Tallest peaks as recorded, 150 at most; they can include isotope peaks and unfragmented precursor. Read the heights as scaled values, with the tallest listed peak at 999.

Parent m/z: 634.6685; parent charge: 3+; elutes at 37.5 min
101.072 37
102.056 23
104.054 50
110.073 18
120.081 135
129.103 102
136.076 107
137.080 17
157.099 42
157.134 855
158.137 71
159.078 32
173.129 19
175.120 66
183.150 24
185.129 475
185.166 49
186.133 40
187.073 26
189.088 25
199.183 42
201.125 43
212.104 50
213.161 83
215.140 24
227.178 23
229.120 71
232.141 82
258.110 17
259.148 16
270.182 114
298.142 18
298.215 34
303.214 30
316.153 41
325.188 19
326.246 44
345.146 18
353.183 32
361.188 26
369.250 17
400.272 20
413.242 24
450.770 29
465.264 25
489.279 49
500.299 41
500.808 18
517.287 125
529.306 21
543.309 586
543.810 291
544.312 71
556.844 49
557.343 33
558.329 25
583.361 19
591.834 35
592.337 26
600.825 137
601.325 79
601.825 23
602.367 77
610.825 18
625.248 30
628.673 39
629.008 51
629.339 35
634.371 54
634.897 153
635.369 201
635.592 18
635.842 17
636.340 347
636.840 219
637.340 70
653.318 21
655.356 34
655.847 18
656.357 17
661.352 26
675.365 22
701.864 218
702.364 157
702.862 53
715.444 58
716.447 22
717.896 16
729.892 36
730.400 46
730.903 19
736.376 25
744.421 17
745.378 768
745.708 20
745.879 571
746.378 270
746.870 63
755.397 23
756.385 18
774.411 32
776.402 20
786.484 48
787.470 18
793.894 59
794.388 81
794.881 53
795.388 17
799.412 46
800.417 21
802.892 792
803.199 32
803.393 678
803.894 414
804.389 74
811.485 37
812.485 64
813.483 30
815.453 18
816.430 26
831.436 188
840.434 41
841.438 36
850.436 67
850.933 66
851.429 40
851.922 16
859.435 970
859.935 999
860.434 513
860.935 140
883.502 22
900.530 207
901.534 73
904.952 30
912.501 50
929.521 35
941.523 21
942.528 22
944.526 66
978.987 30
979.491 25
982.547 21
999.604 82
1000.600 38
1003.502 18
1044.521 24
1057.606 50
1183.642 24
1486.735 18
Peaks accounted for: immonium E (102.056), immonium M (104.054), int(GV-28) (129.103), int(GV) (157.099), a2 (157.134), a2+i (158.137), int(AD-28) (159.078), y1 (175.120), b2 (185.129), int(VI-28) (185.166), b2+i (186.133), int(AD) (187.073), int(IL-28) (199.183), int(LD-28) (201.125), int(VI) (213.161), int(IL) (227.178), int(LD) (229.120), y2 (232.141), y4^2 (259.148), int(GVI) (270.182), int(LDS-18) (298.142), b3 (298.215), int(LDS) (316.153), y3 (361.188), b4 (413.242), y8^2 (465.264), y4 (517.287), y10^2 (543.309), y10^2+i (543.810), y10^2+2i (544.312), y11^2 (600.825), y11^2+i (601.325), y11^2+2i (601.825), y12^2 (636.340), y12^2+i (636.840), y12^2+2i (637.340), y13^2 (701.864), y13^2+i (702.364), y13^2+2i (702.862), y14-18^2 (736.376), y14^2 (745.378), y14^2+i (745.879), y14^2+2i (746.378), y15-18^2 (793.894), y7-17 (799.412), y7-17+i (800.417), y15^2 (802.892), y15^2+i (803.393), y15^2+2i (803.894), y15^2+3i (804.389), y7 (816.430), y16-18^2 (850.436), y16-18^2+i (850.933), y16-18^2+2i (851.429), y16^2 (859.435), y16^2+i (859.935), y16^2+2i (860.434), y16^2+3i (860.935), y8-17 (912.501), y8 (929.521)
Rank 1: AILDSMADGVIALDREGR
Chance of being right: 0.99
Chemical formula: C79H136N24O28S | Monoisotopic mass: 1900.9677 Da | Error: +8.4 ppm

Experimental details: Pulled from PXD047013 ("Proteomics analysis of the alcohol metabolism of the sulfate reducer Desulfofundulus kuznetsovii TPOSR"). Origin (species): Desulfofundulus sp. TPOSR. Experimental condition: strain: TPOSR (DSM 110707); genome: GCF_011393055.1; material: cells; treatment: lactate (20 mM) as electron donor; time: mid-exponential phase. Protease used: trypsin. Tandem mass spectra were obtained on Orbitrap Exploris 480 by means of HCD fragmentation.